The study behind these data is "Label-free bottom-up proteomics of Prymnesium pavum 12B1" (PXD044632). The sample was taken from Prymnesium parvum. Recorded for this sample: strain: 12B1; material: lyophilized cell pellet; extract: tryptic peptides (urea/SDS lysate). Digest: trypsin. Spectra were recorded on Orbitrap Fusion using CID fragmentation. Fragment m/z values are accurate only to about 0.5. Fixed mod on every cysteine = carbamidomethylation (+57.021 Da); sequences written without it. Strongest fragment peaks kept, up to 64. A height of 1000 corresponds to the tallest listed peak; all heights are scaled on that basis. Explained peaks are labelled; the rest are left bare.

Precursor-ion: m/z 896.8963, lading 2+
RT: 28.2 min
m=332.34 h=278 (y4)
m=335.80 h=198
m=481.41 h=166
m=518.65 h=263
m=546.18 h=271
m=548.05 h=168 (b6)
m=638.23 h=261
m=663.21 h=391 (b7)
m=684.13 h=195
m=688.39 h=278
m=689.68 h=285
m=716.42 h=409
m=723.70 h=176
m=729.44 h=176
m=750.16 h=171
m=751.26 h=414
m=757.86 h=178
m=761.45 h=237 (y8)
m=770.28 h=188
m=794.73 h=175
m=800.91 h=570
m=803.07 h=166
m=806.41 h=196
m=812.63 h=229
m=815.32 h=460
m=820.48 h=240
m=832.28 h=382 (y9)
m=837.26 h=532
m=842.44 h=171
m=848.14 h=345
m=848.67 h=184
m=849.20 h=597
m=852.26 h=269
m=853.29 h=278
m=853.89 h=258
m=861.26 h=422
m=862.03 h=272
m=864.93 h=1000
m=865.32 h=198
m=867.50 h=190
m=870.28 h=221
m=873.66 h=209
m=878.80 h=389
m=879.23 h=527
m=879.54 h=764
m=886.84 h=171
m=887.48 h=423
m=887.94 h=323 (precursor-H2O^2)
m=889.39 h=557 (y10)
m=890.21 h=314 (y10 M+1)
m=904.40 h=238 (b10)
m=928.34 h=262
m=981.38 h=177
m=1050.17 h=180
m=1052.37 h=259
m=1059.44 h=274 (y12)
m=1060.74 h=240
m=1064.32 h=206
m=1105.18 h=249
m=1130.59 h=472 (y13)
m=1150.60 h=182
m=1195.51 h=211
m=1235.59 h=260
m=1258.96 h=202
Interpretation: SSTASNDAGIGADQGEGGAK (0.99)
Molecular formula: C69H113N23O33
Theoretical neutral mass: 1791.7871 Da
Intensity explained: 19%
Bond coverage: 7 of 19
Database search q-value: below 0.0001
Taxon: Prymnesium parvum
Order not shown by the fragments: S1-N6, G9-I10, D13-E16, G17-K20